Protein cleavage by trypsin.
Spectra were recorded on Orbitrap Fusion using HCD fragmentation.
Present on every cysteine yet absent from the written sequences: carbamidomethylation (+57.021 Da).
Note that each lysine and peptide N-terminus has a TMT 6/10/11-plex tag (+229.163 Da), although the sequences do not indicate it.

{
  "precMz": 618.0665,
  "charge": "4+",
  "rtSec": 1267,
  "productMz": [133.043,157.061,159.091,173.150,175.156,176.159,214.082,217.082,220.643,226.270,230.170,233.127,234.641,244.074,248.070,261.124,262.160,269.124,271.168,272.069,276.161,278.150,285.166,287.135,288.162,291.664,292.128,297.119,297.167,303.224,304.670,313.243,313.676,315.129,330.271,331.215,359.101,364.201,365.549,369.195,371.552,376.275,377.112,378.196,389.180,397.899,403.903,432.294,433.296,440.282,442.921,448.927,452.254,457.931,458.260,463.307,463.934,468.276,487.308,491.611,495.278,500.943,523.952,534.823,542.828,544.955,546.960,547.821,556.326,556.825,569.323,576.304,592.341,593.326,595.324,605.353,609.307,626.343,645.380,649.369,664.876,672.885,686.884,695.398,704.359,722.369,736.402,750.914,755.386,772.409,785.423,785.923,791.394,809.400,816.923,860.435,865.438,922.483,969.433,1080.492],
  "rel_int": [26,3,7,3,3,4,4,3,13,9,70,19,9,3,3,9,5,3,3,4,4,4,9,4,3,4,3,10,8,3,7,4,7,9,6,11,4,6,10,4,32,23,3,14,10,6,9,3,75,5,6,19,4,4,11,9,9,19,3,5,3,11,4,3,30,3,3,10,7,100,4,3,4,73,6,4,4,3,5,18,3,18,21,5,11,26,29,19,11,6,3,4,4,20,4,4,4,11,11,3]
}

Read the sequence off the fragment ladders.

The neutral mass calculated from the precursor m/z 618.0665 and charge 4+ is 2468.237 Da.

Starting from water plus a proton (19.018), the y series reads from the C-terminus:
y1 376.275: +357.257 = K(+229.16)
y2 433.296: +57.021 = G
y3 593.326: +160.030 = C(+57.02)
y4 722.369: +129.043 = E
y5 809.400: +87.031 = S
y6 969.433: +160.033 = C(+57.02)
The whole peptide (MH+) lies 1499.81 above the last y ion, matching a gap, not read here

b series | from N-terminus | start H+ (1.007):
b1 331.215: +330.208 = T with the terminal +229.16
b2 468.276: +137.061 = H
b3 569.323: +101.047 = T
b4 626.343: +57.020 = G
b5 755.386: +129.043 = E

The complement of y 969.433 lies 745.43 from b 755.386: a gap, not read here

Combined: THTGE{745.43}CSECGK. These steps give only the mass of each gap.

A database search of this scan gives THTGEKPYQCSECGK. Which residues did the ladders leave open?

K(+229.16)PYQ accounts for the 745.43 gap (calc. 745.433).
Peptide mass: 2468.240 Da (calculated).

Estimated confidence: very strong
Assigned peaks: 376.275 y_1+ | 433.296 y_2+ | 593.326 y_3+ | 297.167 y_3++ | 722.369 y_4+ | 809.400 y_5+ | 969.433 y_6+ | 331.215 b_1+ | 468.276 b_2+ | 234.641 b_2++ | 569.323 b_3+ | 285.166 b_3++ | 626.343 b_4+ | 313.676 b_4++ | 755.386 b_5+ | 378.196 b_5++ | 556.825 b_6++ | 371.552 b_6+++ | 605.353 b_7++ | 403.903 b_7+++ | 686.884 b_8++ | 458.260 b_8+++ | 750.914 b_9++ | 500.943 b_9+++ | 576.304 y_3-NH3+ | 704.359 y_4-H2O+ | 791.394 y_5-H2O+ | 276.161 b_3-H2O++ | 304.670 b_4-H2O++ | 369.195 b_5-H2O++ | 547.821 b_6-H2O++ | 865.438 b_11-H2O++ | 303.224 a_1+ | 440.282 a_2+ | 217.082 int. SE | 233.127 int. PY-CO | 248.070 int. CS | 261.124 int. PY | 292.128 int. YQ | 359.101 int. CSE-H2O | 377.112 int. CSE | 389.180 int. PYQ | 487.308 int. EK | 645.380 int. TGEK | 133.043 imm(C(cam)) | 230.170 whole tag